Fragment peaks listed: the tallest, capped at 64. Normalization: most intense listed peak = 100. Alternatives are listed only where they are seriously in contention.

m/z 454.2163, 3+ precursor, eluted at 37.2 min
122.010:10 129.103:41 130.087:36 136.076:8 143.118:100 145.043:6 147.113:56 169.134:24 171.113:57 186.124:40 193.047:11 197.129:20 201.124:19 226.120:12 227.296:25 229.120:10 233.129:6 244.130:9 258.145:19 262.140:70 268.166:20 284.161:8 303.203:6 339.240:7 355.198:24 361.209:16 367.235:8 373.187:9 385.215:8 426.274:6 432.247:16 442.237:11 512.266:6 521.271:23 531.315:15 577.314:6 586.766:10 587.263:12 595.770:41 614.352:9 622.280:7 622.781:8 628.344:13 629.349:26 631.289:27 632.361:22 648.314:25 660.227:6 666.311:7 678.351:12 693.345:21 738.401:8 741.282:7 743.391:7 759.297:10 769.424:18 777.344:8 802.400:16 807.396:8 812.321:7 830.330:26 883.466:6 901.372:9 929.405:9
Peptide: VAC[Methylthio]GTNHTVAVDK
How sure: 0.99
Also possible: none
Formula: C55H93N17O19S2
Calculated mass: 1359.6275 Da
Share of listed intensity explained: 59%
Neutral mass: 1359.627 Da
Residues whose order the peaks leave open: G4-T5
Assigned peaks:
  147.11 y1+
  262.14 y2+
  361.21 y3+
  432.25 y4+
  531.32 y5+
  632.36 y6+
  769.42 y7+
  385.22 y7++
  883.47 y8+
  442.24 y8++
  521.27 y10++
  595.77 y11++
  631.29 y12++
  171.11 b2+
  830.33 b8+
  929.41 b9+
  129.10 y1-H2O+
  130.09 y1-NH3+
  244.13 y2-H2O+
  614.35 y6-H2O+
  512.27 y10-H2O++
  586.77 y11-H2O++
  587.26 y11-NH3++
  622.28 y12-H2O++
  622.78 y12-NH3++
  812.32 b8-H2O+
  143.12 a2+
  201.12 int TV

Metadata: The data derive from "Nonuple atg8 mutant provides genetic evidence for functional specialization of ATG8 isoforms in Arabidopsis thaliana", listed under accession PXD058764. Sample from Arabidopsis thaliana. The study tests whether the nine ATG8 isoforms of Arabidopsis thaliana have specialised functions, using a nonuple atg8 mutant complemented with single isoforms. Proximity labelling proteomics (TurboID fused to ATG8A or ATG8H, with TurboID alone as control) in seedlings under nitrogen starvation or control medium identifies isoform-specific interactors. Conditions of this sample: strain: Col-0; material: seedlings, 7-day-old; extract: streptavidin pull-down of biotinylated proteins, on-bead trypsin digest. Digestion enzyme: trypsin. Instrument: Orbitrap Exploris 480, HCD.